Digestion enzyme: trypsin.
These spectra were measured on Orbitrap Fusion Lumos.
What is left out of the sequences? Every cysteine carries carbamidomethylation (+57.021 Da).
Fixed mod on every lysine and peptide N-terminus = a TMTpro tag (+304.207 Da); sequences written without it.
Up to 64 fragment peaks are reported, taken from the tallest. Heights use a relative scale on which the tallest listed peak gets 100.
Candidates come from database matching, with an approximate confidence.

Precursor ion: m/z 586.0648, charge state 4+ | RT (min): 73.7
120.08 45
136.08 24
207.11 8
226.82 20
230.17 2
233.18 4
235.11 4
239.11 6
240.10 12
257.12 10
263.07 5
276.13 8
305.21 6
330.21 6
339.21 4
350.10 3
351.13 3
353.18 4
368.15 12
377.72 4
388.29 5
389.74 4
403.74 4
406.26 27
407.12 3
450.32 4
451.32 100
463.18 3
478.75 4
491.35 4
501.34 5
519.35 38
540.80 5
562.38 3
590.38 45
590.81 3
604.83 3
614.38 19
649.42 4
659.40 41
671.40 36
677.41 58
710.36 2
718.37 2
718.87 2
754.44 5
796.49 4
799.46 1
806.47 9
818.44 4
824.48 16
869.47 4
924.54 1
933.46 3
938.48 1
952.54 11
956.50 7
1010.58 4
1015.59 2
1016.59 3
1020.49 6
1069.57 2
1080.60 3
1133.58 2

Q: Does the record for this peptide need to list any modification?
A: Yes, the peptide bears oxidation on M12.

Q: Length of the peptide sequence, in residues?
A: Residue count: 15.

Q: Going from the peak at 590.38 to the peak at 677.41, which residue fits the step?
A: Spacing 87.03 -> serine (S), residue mass 87.03.

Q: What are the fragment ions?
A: y1 +K at 451.32; y2 +Y at 614.38; y3 +G at 671.40; y4 +M(+15.99) at 818.44; y5 +D at 933.46; y6 +S at 1020.49; y7 +L at 1133.58; b1 +T at 406.26; b2 +I at 519.35; b3 +A at 590.38; b4 +S at 677.41; b5 +F at 824.48; b6 +Q at 952.54; b7 +Q at 1080.60; y4-CH4SO at 754.44; y5-CH4SO at 869.47; y6-CH4SO at 956.50; b2-H2O at 501.34; b4-H2O at 659.40; b5-H2O at 806.47; a2 at 491.35; a3 at 562.38; a4 at 649.42; a5 at 796.49; a6 at 924.54; int(SF-CO) at 207.11; int(SF) at 235.11; int(QQ) at 257.12; int(DM(+15.99)) at 263.07; int(FQ) at 276.13; int(SDM(+15.99)) at 350.10; int(SDM(+15.99)G) at 407.12; int(LSDM(+15.99)) at 463.18; immonium F at 120.08; immonium Y at 136.08; intact tag at 305.21

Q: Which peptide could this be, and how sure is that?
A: TIASFQQQLSDM(+15.99)GYK
Reliability: 99%
Close rivals: none

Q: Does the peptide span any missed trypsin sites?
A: No site was missed.

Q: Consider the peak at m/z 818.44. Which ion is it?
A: The ion observed at m/z 818.44 is y4. It represents the last 4 residues (MGYK), charge 1+.